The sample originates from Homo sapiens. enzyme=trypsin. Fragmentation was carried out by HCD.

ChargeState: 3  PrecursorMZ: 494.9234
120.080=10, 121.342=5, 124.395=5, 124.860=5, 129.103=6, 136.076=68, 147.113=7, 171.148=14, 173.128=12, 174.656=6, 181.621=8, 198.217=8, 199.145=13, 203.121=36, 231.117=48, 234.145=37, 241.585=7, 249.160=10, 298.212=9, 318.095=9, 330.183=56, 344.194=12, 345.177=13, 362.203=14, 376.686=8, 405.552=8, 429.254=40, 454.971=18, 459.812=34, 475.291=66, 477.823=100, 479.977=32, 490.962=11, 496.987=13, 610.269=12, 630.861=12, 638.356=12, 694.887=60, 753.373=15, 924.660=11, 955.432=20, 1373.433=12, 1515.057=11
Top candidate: MVVVVSDDYLQSK
Probability correct: 99%
Other possibilities: none in contention
Modifications: none | Bonds covered: 10 of 12 | Protein: Myeloid differentiation primary response protein MyD88 (MYD88, Q99836) | Residues: 219-231 | Measured neutral mass: 1481.748 Da | Stretches of unproven order: M1-V2, S6-D7
Matched peaks:
- 129.103: y1-H2O
- 136.076: immonium Y
- 147.113: y1
- 171.148: VV-CO internal
- 199.145: VV internal
- 203.121: a2
- 231.117: b2
- 234.145: y2
- 298.212: VVV internal
- 318.095: SDD internal
- 330.183: b3
- 344.194: y3-H2O
- 345.177: y3-NH3
- 362.203: y3
- 429.254: b4
- 475.291: y4
- 638.356: y5
- 753.373: y6
- 955.432: y8